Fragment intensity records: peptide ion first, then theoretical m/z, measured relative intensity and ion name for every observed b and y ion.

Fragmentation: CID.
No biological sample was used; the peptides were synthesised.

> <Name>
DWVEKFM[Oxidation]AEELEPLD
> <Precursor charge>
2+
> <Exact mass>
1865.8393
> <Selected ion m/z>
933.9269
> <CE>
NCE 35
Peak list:
• 1523.67;100 <b12>
• 915.43;64 <y8>
• 344.18;39 <y3>
• 867.41;33 <b14^2+>
• 1152.50;26 <b9>
• 1394.63;20 <b11>
• 844.39;17 <y7>
• 715.35;15 <y6>
• 952.42;14 <b7>
• 1023.46;13 <b8>
• 810.87;12 <b13^2+>
• 783.37;11 <y13^2+>
• 473.22;9 <y4>
• 1281.55;9 <b10>
• 762.34;7 <b12^2+>
• 586.31;5 <y5>
• 805.39;5 <b6>
• 876.41;5 <y14^2+>
• 1209.53;5 <y10>
• 1337.63;5 <y11>
• 1466.67;5 <y12>
• 658.32;4 <b5>
• 669.32;4 <y11^2+>
• 1062.47;4 <y9>
• 530.22;3 <b4>
• 697.82;3 <b11^2+>
• 302.11;2 <b2>
• 476.72;2 <b7^2+>
• 641.28;2 <b10^2+>
• 733.84;2 <y12^2+>
• 401.18;1 <b3>
• 576.76;1 <b9^2+>
END

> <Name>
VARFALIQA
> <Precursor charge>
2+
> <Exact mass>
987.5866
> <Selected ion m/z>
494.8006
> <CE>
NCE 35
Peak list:
• 450.28;100 <b8^2+>
• 771.49;41 <b7>
• 658.40;18 <b6>
• 218.11;11 <y2>
• 331.20;8 <y3>
• 386.25;8 <b7^2+>
• 545.32;6 <b5>
• 444.28;4 <y4>
• 327.21;3 <b3>
• 445.27;2 <y8^2+>
• 662.39;2 <y6>
• 818.49;1 <y7>
END

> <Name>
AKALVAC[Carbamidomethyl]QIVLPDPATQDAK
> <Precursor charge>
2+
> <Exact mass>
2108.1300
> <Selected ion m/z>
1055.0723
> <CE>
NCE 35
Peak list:
• 942.45;100 <y9>
• 1167.69;93 <b11>
• 730.37;88 <y7>
• 1379.77;44 <b13>
• 1154.61;32 <y11>
• 955.54;29 <b9>
• 1267.69;12 <y12>
• 1626.82;11 <y15>
• 1555.78;9 <y14>
• 842.46;8 <b8>
• 562.28;5 <y5>
• 845.40;5 <y8>
• 946.50;5 <b18^2+>
• 483.33;4 <b5>
• 554.37;4 <b6>
• 714.40;4 <b7>
• 982.02;3 <b19^2+>
• 1395.75;3 <y13>
• 1547.86;3 <b15>
• 1725.88;3 <y16>
• 461.24;2 <y4>
• 584.35;2 <b11^2+>
• 633.32;2 <y6>
• 1019.55;2 <y19^2+>
• 1264.74;2 <b12>
• 1891.99;2 <b18>
• 813.91;1 <y15^2+>
• 824.96;1 <b16^2+>
• 1648.91;1 <b16>
• 1776.97;1 <b17>
END

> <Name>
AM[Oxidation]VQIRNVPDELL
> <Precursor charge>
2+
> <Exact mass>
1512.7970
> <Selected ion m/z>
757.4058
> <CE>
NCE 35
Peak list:
• 928.50;100 <b8>
• 586.31;67 <y5>
• 691.86;61 <b12^2+>
• 635.32;35 <b11^2+>
• 955.52;7 <y8>
• 1269.63;4 <b11>
• 559.29;3 <b5>
• 715.39;3 <b6>
• 829.43;3 <b7>
• 1068.60;3 <y9>
• 1295.73;3 <y11>
• 685.38;2 <y6>
• 1140.58;2 <b10>
• 1196.66;2 <y10>
• 446.21;1 <b4>
• 513.28;1 <b9^2+>
• 570.80;1 <b10^2+>
• 648.37;1 <y11^2+>
END

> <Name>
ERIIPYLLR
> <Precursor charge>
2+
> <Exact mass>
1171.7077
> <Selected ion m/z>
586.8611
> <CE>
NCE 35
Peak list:
• 522.34;100 <y8^2+>
• 661.40;26 <y5>
• 887.57;16 <y7>
• 998.60;10 <b8>
• 564.35;9 <y4>
• 774.49;8 <y6>
• 885.52;8 <b7>
• 286.15;5 <b2>
• 512.32;5 <b4>
• 772.44;5 <b6>
• 175.12;3 <y1>
• 331.21;2 <y5^2+>
• 399.24;2 <b3>
• 443.26;2 <b7^2+>
• 401.29;1 <y3>
END

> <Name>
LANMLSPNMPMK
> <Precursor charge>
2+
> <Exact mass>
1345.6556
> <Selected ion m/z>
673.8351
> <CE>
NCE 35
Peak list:
• 804.37;100 <y7>
• 917.46;41 <y8>
• 717.34;40 <y6>
• 543.30;33 <b5>
• 375.21;27 <y3>
• 581.77;23 <y10^2+>
• 972.46;23 <b9>
• 630.33;13 <b6>
• 430.21;11 <b4>
• 299.17;9 <b3>
• 1048.50;7 <y9>
• 1162.54;5 <y10>
• 359.17;4 <y6^2+>
• 506.25;3 <y4>
• 1200.56;3 <b11>
• 617.29;2 <y11^2+>
• 620.29;2 <y5>
• 841.42;2 <b8>
• 524.75;1 <y9^2+>
END

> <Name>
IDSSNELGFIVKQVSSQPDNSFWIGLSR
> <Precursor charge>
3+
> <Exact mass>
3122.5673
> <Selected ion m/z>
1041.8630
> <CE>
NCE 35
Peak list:
• 1291.64;100 <y11>
• 916.97;45 <b17^2+>
• 646.27;32 <b6>
• 1024.53;25 <y18^2+>
• 1183.12;25 <y21^2+>
• 731.42;18 <y6>
• 432.26;16 <y4>
• 1239.66;15 <y22^2+>
• 1081.07;14 <y19^2+>
• 545.34;12 <y5>
• 965.52;12 <y8>
• 1079.56;10 <y9>
• 1175.59;10 <b11>
• 1346.67;10 <b24^2+>
• 878.49;9 <y7>
• 975.00;8 <y17^2+>
• 1506.73;8 <y13>
• 1593.77;8 <y14>
• 765.91;7 <b14^2+>
• 963.44;7 <b9>
• 1076.53;7 <b10>
• 1303.69;7 <b12>
• 1431.75;7 <b13>
• 809.43;6 <b15^2+>
• 1530.82;6 <b14>
• 1832.94;6 <b17>
• 716.38;5 <b13^2+>
• 759.35;5 <b7>
• 852.94;5 <b16^2+>
• 1123.55;5 <b21^2+>
• 1154.61;5 <y20^2+>
• 1194.59;5 <y10>
• 1197.08;5 <b22^2+>
• 1419.70;5 <y12>
• 1404.72;4 <y25^2+>
• 1617.85;4 <b15>
• 710.35;3 <y12^2+>
• 753.87;3 <y13^2+>
• 797.39;3 <y14^2+>
• 846.92;3 <y15^2+>
• 910.95;3 <y16^2+>
• 1505.75;3 <y27^2+>
• 652.35;2 <b12^2+>
• 816.37;2 <b8>
• 1290.12;2 <b23^2+>
• 1361.20;2 <y24^2+>
• 1704.88;2 <b16>
• 375.24;1 <y3>
• 1448.24;1 <y26^2+>
END

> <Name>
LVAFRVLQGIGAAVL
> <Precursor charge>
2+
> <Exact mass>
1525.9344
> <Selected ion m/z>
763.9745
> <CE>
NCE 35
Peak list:
• 648.89;100 <b13^2+>
• 698.43;88 <b14^2+>
• 1097.68;56 <b10>
• 927.58;23 <b8>
• 613.37;21 <b12^2+>
• 600.37;13 <y7>
• 430.27;9 <y5>
• 549.35;9 <b10^2+>
• 799.52;9 <b7>
• 728.43;7 <y8>
• 1225.74;7 <b12>
• 577.86;6 <b11^2+>
• 1296.78;6 <b13>
• 1154.70;5 <b11>
• 984.60;4 <b9>
• 543.35;3 <y6>
• 686.43;3 <b6>
• 587.37;2 <b5>
• 657.90;2 <y13^2+>
• 707.43;2 <y14^2+>
• 231.17;1 <y2>
• 431.27;1 <b4>
• 841.51;1 <y9>
• 940.58;1 <y10>
• 1096.68;1 <y11>
END

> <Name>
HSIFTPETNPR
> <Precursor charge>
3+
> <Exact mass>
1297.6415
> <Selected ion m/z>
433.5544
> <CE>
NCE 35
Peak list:
• 357.18;100 <y6^2+>
• 586.30;52 <b5>
• 487.26;17 <y4>
• 293.65;13 <b5^2+>
• 406.70;13 <b7^2+>
• 485.25;13 <b4>
• 713.36;11 <y6>
• 272.17;7 <y2>
• 386.21;7 <y3>
• 407.71;7 <y7^2+>
• 616.30;7 <y5>
• 342.18;5 <b6^2+>
• 457.22;5 <b8^2+>
• 175.12;3 <y1>
• 244.13;3 <y4^2+>
• 338.18;2 <b3>
• 514.25;2 <b9^2+>
• 812.39;2 <b7>
END

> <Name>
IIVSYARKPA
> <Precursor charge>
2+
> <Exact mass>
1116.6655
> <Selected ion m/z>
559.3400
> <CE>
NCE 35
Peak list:
• 446.26;100 <y8^2+>
• 891.50;58 <y8>
• 792.44;50 <y7>
• 514.82;46 <b9^2+>
• 542.34;37 <y5>
• 931.57;32 <b8>
• 502.80;26 <y9^2+>
• 705.40;24 <y6>
• 227.18;21 <b2>
• 396.72;13 <y7^2+>
• 187.11;12 <y2>
• 471.30;10 <y4>
• 803.48;7 <b7>
• 326.24;6 <b3>
• 413.28;5 <b4>
• 315.20;4 <y3>
• 353.21;2 <y6^2+>
• 402.24;2 <b7^2+>
• 466.29;2 <b8^2+>
• 576.34;1 <b5>
• 647.38;1 <b6>
• 1004.59;1 <y9>
END

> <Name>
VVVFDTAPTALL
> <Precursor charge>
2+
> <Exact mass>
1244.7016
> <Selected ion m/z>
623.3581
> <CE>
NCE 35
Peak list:
• 1001.53;100 <b10>
• 514.32;85 <y5>
• 732.39;77 <b7>
• 585.36;58 <y6>
• 661.36;38 <b6>
• 1114.61;37 <b11>
• 560.31;19 <b5>
• 245.19;15 <y2>
• 686.41;15 <y7>
• 948.50;13 <y9>
• 298.21;8 <b3>
• 445.28;8 <b4>
• 801.44;8 <y8>
• 930.49;8 <b9>
• 417.27;6 <y4>
• 829.45;6 <b8>
• 199.14;4 <b2>
• 1047.57;4 <y10>
• 1146.64;4 <y11>
• 316.22;2 <y3>
END

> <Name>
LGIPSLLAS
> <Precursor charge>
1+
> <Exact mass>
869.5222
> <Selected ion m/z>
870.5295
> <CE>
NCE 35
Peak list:
• 765.49;100 <b8>
• 587.34;54 <y6>
• 694.45;44 <b7>
• 581.37;36 <b6>
• 757.45;9 <y8>
• 700.42;7 <y7>
• 468.28;5 <b5>
END

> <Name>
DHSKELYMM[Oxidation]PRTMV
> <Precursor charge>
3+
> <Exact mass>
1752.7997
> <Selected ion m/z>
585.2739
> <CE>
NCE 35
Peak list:
• 603.33;100 <y5>
• 751.36;83 <y12^2+>
• 818.87;49 <b13^2+>
• 750.36;32 <y6>
• 576.25;31 <b9^2+>
• 881.40;22 <y7>
• 253.09;17 <b2>
• 502.73;16 <b8^2+>
• 753.35;15 <b12^2+>
• 441.21;14 <y7^2+>
• 468.22;12 <b4>
• 437.21;11 <b7^2+>
• 873.41;11 <b7>
• 819.89;10 <y13^2+>
• 710.35;8 <b6>
• 302.17;6 <y5^2+>
• 506.28;6 <y4>
• 522.74;6 <y8^2+>
• 375.69;5 <y6^2+>
• 707.85;5 <y11^2+>
• 340.13;4 <b3>
• 355.68;4 <b6^2+>
• 702.82;4 <b11^2+>
• 1044.47;4 <y8>
• 249.13;3 <y2>
• 253.64;3 <y4^2+>
• 1004.45;3 <b8>
• 597.26;2 <b5>
• 1151.49;2 <b9>
• 350.17;1 <y3>
• 624.77;1 <b10^2+>
• 643.80;1 <y10^2+>
END